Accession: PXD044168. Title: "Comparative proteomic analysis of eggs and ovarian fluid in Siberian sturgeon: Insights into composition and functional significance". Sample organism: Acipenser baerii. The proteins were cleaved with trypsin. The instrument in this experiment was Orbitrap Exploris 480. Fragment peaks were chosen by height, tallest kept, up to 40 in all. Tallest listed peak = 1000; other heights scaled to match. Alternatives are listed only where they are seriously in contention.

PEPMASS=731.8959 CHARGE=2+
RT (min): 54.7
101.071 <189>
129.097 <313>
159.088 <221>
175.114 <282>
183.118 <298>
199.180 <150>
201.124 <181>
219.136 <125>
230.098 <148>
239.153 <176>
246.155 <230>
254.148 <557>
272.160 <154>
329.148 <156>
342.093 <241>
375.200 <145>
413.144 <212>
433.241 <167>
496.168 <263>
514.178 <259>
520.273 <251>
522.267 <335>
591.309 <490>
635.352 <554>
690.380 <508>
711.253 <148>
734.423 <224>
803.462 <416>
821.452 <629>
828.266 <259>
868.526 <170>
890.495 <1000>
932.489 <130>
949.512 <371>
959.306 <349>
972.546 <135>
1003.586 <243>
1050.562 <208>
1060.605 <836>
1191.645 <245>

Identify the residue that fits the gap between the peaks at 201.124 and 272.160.
The gap comes to 71.036. The residue that fits is alanine (A), residue mass 71.037.

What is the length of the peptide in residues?
Number of residues: 16.

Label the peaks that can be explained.
m/z 201.124: b2
m/z 254.148: b3-H2O
m/z 272.160: b3
m/z 433.241: y5
m/z 520.273: y6
m/z 591.309: y7
m/z 690.380: y8
m/z 803.462: y9
m/z 890.495: y10
m/z 1003.586: y11
m/z 1060.605: y12
m/z 1191.645: y13

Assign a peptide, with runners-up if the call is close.
  LSAMGLSLVASGGTAK (0.90)